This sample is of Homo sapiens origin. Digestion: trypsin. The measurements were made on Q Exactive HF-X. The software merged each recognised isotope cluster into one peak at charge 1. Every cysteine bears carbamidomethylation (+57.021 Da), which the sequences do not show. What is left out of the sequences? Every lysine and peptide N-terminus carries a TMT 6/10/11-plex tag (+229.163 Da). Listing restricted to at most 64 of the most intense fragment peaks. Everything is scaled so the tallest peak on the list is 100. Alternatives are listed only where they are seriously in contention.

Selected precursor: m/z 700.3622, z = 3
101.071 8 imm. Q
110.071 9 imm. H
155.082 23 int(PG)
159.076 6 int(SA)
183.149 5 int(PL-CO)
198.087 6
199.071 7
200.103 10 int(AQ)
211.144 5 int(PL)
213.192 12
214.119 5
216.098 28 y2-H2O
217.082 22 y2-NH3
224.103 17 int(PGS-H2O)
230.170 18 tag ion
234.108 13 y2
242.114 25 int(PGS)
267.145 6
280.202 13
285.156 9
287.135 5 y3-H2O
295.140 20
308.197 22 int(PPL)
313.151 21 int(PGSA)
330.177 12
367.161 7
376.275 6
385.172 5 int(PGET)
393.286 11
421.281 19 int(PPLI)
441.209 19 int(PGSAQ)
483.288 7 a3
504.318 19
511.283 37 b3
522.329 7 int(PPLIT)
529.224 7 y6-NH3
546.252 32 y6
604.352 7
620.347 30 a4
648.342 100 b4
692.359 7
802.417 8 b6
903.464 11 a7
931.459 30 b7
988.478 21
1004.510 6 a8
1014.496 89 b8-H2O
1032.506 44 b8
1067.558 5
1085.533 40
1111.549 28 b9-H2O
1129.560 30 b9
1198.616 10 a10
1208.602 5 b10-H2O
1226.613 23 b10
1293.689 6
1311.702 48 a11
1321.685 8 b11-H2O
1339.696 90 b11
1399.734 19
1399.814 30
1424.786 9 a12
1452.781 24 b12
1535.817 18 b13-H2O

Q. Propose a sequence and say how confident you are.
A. SGHHPGETPPLITPGSAQS
How sure: very high, 99%

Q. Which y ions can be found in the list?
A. y2 and y6.

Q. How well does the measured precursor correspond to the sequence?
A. Taking 700.3622 as the calculated m/z, the error equals +0.1 ppm.